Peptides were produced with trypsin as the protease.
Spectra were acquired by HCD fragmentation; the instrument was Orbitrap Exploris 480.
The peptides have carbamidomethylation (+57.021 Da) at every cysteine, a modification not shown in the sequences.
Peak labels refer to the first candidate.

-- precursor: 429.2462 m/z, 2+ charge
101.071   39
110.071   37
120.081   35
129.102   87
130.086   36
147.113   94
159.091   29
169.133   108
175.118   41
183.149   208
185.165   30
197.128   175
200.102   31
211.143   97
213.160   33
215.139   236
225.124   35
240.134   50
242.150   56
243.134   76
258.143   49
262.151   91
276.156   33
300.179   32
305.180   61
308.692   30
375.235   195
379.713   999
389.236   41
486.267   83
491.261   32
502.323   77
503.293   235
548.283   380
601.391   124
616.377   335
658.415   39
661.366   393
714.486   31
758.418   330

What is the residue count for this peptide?
The peptide has 8 residues.

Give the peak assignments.
379.713 = y(7)²⁺ | 661.366 = y(6) | 548.283 = y(5) | 758.418 = y(7) | 183.149 = int PL-CO | 197.128 = b(2) | 169.133 = a(2) | 211.143 = int PL | 147.113 = y(1) | 129.102 = y(1)-H2O | 305.180 = y(3) | 130.086 = y(1)-NH3 | 491.261 = y(4) | 159.091 = W immonium

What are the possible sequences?
VPLGWSAK
Conf.: 99%
Not ruled out: nothing close
Probable second peptide in the scan: GSIVIIEK (2+), giving 258.143 = b(3) | 276.156 = y(2) | 389.236 = y(3) | 502.323 = y(4) | 601.391 = y(5)